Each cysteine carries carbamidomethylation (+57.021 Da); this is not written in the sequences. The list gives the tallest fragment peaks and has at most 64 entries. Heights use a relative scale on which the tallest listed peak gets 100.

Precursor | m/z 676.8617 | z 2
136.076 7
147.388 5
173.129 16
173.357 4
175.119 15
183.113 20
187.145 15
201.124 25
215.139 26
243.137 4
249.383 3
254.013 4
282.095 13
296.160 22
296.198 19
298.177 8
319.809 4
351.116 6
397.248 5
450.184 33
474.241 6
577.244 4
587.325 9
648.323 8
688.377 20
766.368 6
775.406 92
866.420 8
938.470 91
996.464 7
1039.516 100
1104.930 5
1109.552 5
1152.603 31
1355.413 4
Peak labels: y1 +R (175.12), y4 +NNA (474.24), y5 +I (587.33), y6 +T (688.38), y7 +S (775.41), y8 +Y (938.47), y9 +T (1039.52), y10 +L (1152.60), b2 +VT (201.12), b2-H2O (183.11), b3-H2O (296.20), b4-H2O (397.25), a2 (173.13), internal TL-CO (187.15), internal TL (215.14), immonium Y (136.08)
Ranked matches:
* VTLTYSTINNAR: 99%
PTMs: none
Chemical formula: C58H97N17O20
Monoisotopic mass: 1351.7096 Da
Share of listed intensity explained: 76%
From protein: 6-phosphogluconolactonase (LOC113503107, A0A7E5WIW6)
Protein positions: 173-184
Order not shown by the fragments: V1-T2, N9-A11

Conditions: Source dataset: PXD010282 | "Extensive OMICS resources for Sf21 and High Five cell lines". Species listed for the study: Spodoptera frugiperda and Trichoplusia ni. The sample: strain: High Five; material: cells; extract: tryptic peptides, high pH reversed-phase prefractionated; method: MaxQuant Andromeda peak list, HCD FTMS. The protease used was trypsin. Charge deconvolution was applied to those fragments whose charge was readable.